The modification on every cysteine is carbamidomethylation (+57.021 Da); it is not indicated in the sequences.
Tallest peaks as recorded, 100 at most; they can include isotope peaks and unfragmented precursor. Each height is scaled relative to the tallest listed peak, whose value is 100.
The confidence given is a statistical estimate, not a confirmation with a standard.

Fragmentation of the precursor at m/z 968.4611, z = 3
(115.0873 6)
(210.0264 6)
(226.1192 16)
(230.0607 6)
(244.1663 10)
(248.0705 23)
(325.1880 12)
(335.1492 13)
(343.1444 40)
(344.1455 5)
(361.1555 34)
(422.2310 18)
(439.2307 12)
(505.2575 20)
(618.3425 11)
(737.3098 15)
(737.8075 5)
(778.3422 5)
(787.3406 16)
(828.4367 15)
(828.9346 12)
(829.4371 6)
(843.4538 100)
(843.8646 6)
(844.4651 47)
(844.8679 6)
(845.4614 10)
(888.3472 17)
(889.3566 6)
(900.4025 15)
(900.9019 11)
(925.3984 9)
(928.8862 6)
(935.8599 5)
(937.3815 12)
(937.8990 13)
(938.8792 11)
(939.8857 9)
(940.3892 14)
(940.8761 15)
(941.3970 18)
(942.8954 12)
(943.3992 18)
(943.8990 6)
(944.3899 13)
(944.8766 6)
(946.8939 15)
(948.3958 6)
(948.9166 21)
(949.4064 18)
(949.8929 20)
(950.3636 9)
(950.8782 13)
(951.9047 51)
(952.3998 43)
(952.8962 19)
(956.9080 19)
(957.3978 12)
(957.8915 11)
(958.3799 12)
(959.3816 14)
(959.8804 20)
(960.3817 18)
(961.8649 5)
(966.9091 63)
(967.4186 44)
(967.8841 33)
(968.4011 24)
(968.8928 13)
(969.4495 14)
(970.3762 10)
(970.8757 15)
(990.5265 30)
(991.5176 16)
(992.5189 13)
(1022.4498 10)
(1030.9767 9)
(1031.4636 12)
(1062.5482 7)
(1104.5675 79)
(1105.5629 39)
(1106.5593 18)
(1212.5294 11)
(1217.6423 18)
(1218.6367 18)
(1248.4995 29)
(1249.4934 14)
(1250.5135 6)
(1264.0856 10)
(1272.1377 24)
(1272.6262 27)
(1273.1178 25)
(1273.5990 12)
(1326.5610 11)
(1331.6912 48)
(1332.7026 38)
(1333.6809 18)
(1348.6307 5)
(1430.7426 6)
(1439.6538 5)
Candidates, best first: {"CSLPNDKEGSCPQVNINFPQLGLCR": "99%"}
Calculated mass: 2902.3524 Da | Backbone bonds with an ion: 12 of 24 | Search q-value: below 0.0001 | Taxon: Homo sapiens | Peptide ends: one end was not made by the enzyme
Interpreted peaks: 843.4538 = y7, 1104.5675 = y9, 1331.6912 = y11, 343.1444 = b3-H2O, 1105.5629 = y9 isotope, 1332.7026 = y11 isotope, 361.1555 = b3, 990.5265 = y8, 1248.4995 = b11, 1272.1377 = y22^2+, 248.0705 = b2, 948.9166 = b17-NH3^2+, 505.2575 = y4, 422.2310 = y7^2+, 1218.6367 = y10 isotope, 1217.6423 = y10, 1106.5593 = y9 2nd isotope, 226.1192 = internal PQ, 900.4025 = b16^2+, 737.3098 = b13^2+, 828.4367 = y14^2+, 1249.4934 = b11 isotope, 335.1492 = y2, 828.9346 = y14^2+ isotope, 439.2307 = internal PQVN, 325.1880 = internal LPN, 618.3425 = y5, 900.9019 = b16^2+ isotope, 1022.4498 = b18-NH3^2+, 1030.9767 = b18^2+, 843.8646 = b15^2+, 1430.7426 = y12, 829.4371 = y14^2+ 2nd isotope, 230.0607 = b2-H2O, 778.3422 = b14-NH3^2+, 344.1455 = b3-H2O isotope, 737.8075 = b13^2+ isotope

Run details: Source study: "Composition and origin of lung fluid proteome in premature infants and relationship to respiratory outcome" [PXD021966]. The origin of the sample is Homo sapiens. Conditions of this sample: material: tracheal aspirate; clinical group: intubated premature infant with lung injury. Peptides were produced with trypsin as the protease. The measurements used Q Exactive as the mass spectrometer and HCD for fragmentation.